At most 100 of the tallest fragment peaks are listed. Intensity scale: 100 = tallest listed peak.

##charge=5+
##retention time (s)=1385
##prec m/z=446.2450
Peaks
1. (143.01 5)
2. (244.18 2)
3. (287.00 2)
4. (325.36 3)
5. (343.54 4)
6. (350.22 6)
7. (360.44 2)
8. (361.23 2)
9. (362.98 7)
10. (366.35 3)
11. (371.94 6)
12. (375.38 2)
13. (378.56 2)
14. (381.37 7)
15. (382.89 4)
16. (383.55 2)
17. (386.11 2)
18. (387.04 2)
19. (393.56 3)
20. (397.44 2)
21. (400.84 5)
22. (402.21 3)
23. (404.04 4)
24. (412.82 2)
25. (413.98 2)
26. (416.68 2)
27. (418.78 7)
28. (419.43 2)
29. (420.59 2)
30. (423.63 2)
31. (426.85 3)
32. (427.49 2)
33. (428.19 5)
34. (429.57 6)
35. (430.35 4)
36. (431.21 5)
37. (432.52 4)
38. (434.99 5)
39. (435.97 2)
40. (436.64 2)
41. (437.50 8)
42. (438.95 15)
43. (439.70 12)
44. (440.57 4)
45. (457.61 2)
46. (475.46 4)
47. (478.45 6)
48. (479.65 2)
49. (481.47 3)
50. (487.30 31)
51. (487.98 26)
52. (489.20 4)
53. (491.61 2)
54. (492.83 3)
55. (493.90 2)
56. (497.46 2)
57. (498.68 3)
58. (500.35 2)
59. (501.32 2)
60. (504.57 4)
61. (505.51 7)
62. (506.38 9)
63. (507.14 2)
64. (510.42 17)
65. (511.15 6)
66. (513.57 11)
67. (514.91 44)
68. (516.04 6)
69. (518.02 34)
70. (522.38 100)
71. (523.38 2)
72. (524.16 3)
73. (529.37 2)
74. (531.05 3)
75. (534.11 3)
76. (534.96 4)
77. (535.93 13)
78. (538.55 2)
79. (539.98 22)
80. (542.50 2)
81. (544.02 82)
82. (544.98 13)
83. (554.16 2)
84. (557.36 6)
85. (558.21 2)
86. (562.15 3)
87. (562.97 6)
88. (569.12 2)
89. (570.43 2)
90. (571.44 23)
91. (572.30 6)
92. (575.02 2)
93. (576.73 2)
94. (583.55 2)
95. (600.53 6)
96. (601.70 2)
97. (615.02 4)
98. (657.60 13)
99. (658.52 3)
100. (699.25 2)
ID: AADKSPESQNLIDGTKKPSLK
Assignment confidence: 99%
Modifications: none
Calculated monoisotopic mass: 2226.1856 Da
Explained intensity: 31%
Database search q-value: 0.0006
Observed mass: 2226.189 Da
Peak assignments: 143.01 is b2, 438.95 is y12+++, 487.30 is y9++, 510.42 is y14+++, 514.91 is b10++, 544.02 is y10++, 571.44 is b11++, 657.60 is y12++ or y18+++

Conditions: Sample conditions: run type: standard; material: synthetic tryptic peptide pool. Tandem mass spectra were obtained on Orbitrap Fusion ETD by means of CID fragmentation. MS2 resolution: low (0.5 m/z tolerance). Origin: chemical peptide synthesis.